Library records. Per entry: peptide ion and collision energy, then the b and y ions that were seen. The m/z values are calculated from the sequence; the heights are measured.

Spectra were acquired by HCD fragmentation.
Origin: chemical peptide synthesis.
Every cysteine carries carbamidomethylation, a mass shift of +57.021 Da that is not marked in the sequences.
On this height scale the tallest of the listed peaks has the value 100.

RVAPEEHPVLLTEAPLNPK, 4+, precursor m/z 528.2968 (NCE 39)
147.1128   21 (y1)
244.1656   42 (y2)
277.1583   1 (b5++)
284.6763   39 (y5++)
320.1949   2 (y6++)
327.2139   4 (b3)
358.2085   23 (y3)
410.2090   71 (b7++)
448.2541   1 (b12+++)
458.7354   28 (b8++)
471.2926   15 (y4)
491.7820   1 (y9++)
508.2696   100 (b9++)
547.2983   1 (b15+++)
553.3093   9 (b5)
564.8116   74 (b10++)
568.3453   62 (y5)
621.3537   12 (b11++)
639.3824   16 (y6)
655.3582   2 (b18+++)
671.8775   2 (b12++)
682.3519   23 (b6)
736.3988   2 (b13++)
768.4250   6 (y7)
819.4108   35 (b7)
869.4727   2 (y8)
1015.5320   2 (b9)
1128.6160   1 (b10)

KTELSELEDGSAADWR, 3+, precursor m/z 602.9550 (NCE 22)
175.1190   3 (y1)
309.6534   12 (y5++)
353.1694   11 (y6++)
359.1925   3 (b3)
361.1983   35 (y2)
381.6801   10 (y7++)
401.2213   4 (b7++)
439.1936   9 (y8++)
465.7426   20 (b8++)
472.2766   18 (b4)
476.2252   39 (y3)
503.7149   5 (y9++)
523.2560   21 (b9++)
547.2623   100 (y4)
551.7668   17 (b10++)
559.3086   20 (b5)
595.2828   23 (b11++)
618.2994   80 (y5)
630.8013   15 (b12++)
688.3512   53 (b6)
705.3315   26 (y6)
762.3529   35 (y7)
801.4352   52 (b7)
877.3799   44 (y8)
930.4778   30 (b8)
1006.4225   17 (y9)
1045.5048   14 (b9)
1102.5262   12 (b10)

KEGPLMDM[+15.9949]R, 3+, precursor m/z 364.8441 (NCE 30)
175.1190   51 (y1)
284.6145   8 (y4++)
315.1663   81 (b3)
322.1544   100 (y2)
412.2191   65 (b4)
437.1813   81 (y3)
525.3031   76 (b5)
568.2218   62 (y4)
681.3058   3 (y5)

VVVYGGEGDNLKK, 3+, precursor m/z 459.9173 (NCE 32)
147.1128   9 (y1)
199.1441   53 (b2)
251.6710   1 (y4++)
275.2078   9 (y2)
298.2125   4 (b3)
337.6952   2 (y6++)
388.2918   4 (y3)
402.2165   1 (y7++)
430.7273   9 (y8++)
459.2380   26 (y9++)
502.3347   12 (y4)
540.7697   48 (y10++)
590.3038   12 (y11++)
617.3617   3 (y5)
639.8381   1 (y12++)
674.3832   26 (y6)
803.4258   6 (y7)
860.4472   20 (y8)
917.4687   100 (y9)
1080.5320   25 (y10)
1179.6005   1 (y11)

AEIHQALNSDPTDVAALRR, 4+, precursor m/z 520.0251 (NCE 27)
175.1190   2 (y1)
201.0870   6 (b2)
226.1186   1 (b4++)
290.1479   1 (b5++)
293.6928   1 (y5++)
314.1711   1 (b3)
325.6665   5 (b6++)
333.5296   22 (y9+++)
343.2270   6 (y6++)
371.8719   1 (y10+++)
382.2085   3 (b7++)
400.7405   2 (y7++)
438.8969   1 (y12+++)
439.2299   6 (b8++)
451.2643   5 (y8++)
482.7460   3 (b9++)
499.7907   100 (y9++)
540.2595   3 (b10++)
557.3042   13 (y10++)
579.2885   4 (b5)
586.3784   1 (y5)
588.6431   2 (y16+++)
600.8202   25 (y11++)
626.3378   7 (y17+++)
650.3256   23 (b6)
657.8417   34 (y12++)
669.3520   2 (y18+++)
685.4468   1 (y6)
714.3837   2 (y13++)
749.9023   1 (y14++)
763.4097   10 (b7)
813.9315   1 (y15++)
877.4526   3 (b8)
1079.5116   2 (b10)

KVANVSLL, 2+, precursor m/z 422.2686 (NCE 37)
132.1019   100 (y1)
207.1290   1 (b4++)
228.1707   5 (b2)
245.1860   18 (y2)
299.2078   13 (b3)
413.2507   42 (b4)
512.3191   31 (b5)
599.3511   17 (b6)
712.4352   3 (b7)

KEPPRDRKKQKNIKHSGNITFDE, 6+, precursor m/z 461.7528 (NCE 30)
148.0604   100 (y1)
258.1448   4 (b2)
410.1558   2 (y3)
464.6125   2 (b11+++)
504.2909   4 (b8++)
540.3215   4 (b13+++)
583.0198   5 (b14+++)
628.7061   5 (b15+++)
657.7168   10 (b16+++)
676.7239   5 (b17+++)
696.4152   3 (b11++)
714.7383   96 (b18+++)
723.3784   3 (b6)
752.4330   21 (b19+++)
753.4366   9 (b12++)
786.1155   6 (b20+++)
874.0261   5 (b14++)